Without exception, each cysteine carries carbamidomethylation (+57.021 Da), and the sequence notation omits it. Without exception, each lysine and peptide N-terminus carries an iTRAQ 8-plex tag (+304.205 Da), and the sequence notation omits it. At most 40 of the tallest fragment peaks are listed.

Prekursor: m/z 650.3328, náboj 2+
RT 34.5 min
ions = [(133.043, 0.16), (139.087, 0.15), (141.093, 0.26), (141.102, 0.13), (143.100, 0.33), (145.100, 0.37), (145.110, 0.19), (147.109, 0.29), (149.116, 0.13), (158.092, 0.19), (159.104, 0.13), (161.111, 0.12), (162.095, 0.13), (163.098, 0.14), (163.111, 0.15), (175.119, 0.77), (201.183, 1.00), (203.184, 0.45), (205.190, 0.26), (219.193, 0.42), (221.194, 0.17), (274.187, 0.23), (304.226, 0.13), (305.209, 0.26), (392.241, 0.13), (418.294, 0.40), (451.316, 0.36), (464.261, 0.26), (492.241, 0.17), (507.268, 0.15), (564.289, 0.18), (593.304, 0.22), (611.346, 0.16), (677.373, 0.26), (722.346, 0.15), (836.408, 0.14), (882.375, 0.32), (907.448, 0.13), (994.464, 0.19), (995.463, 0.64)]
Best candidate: ICEEAFAR
Certainty: 0.99
PTMs: only the fixed ones
Theoretical neutral mass: 1298.6596 Da
Matched intensity: 26%
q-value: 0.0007
Protein match: 2-oxoglutarate dehydrogenase complex component E1 (OGDH, Q02218)
Organism: Homo sapiens
Order taken from the database: F6-A7
Marked peaks:
175.12,y1
464.26,y4
593.30,y5
722.35,y6
882.38,y7
418.29,b1
836.41,b4
907.45,b5
158.09,y1-NH3
133.04,imm. C(cam)

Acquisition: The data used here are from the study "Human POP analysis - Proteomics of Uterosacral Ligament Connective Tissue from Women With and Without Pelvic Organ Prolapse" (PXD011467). The sample was prepared from Homo sapiens. Tissue ground in liquid nitrogen, extracted in SDS/DTT/Tris buffer at 95 °C with sonication, tryptic digestion, iTRAQ labelling, LC-MS/MS on a Q Exactive. The sample: material: uterosacral ligament connective tissue. The protease used was trypsin. The measurements were made on Q Exactive.